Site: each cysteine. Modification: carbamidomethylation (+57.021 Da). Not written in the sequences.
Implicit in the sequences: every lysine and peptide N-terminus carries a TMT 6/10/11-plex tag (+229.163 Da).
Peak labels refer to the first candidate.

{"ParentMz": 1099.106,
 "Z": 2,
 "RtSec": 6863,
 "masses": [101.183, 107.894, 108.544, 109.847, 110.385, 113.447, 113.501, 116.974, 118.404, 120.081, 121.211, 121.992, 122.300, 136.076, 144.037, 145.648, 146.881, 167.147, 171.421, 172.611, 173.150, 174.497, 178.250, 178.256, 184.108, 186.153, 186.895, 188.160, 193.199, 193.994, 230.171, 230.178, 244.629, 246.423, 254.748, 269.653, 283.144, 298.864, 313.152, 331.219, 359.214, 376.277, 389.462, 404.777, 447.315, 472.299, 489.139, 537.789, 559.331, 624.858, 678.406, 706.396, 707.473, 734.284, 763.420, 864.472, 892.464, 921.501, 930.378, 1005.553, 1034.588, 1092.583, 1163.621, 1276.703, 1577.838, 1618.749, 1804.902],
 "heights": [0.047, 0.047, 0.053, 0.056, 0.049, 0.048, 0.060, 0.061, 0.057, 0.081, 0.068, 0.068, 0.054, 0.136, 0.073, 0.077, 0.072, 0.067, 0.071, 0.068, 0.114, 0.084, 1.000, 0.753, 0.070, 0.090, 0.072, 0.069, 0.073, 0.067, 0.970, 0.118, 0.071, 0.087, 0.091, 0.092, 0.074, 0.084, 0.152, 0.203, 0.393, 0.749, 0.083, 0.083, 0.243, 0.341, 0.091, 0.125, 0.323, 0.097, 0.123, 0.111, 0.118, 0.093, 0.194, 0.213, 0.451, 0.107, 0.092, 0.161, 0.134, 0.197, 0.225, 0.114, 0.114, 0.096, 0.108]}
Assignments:
y1: 376.277
y2: 447.315
y6: 921.501
y7: 1034.588
b1: 359.214
b2: 472.299
b3: 559.331
b4: 706.396
b5: 763.420
b6: 892.464
b7: 1005.553
b8: 1092.583
b9: 1163.621
b10: 1276.703
b15-NH3: 1804.902
a1: 331.219
a4: 678.406
a6: 864.472
F immonium: 120.081
whole tag: 230.171
Candidates: {"ELSFGELSALCSNLAK": "99%"}
Share of listed intensity explained: 50%
Bond coverage: 12 of 15
From protein: Rubredoxin-type Fe(Cys)4 protein (Dhaf_2234, B8FSQ6)
Precursor neutral mass: 2196.197 Da
Order not shown by the fragments: C11-L14

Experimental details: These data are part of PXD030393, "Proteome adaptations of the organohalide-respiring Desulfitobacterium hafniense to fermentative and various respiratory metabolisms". Source species: Desulfitobacterium hafniense DCB-2. Sample details: strain: DCB-2; material: cells; extract: OFF-Gel peptide fraction; fraction: 01. The digest was prepared with trypsin. Acquisition: HCD on Orbitrap Fusion Lumos.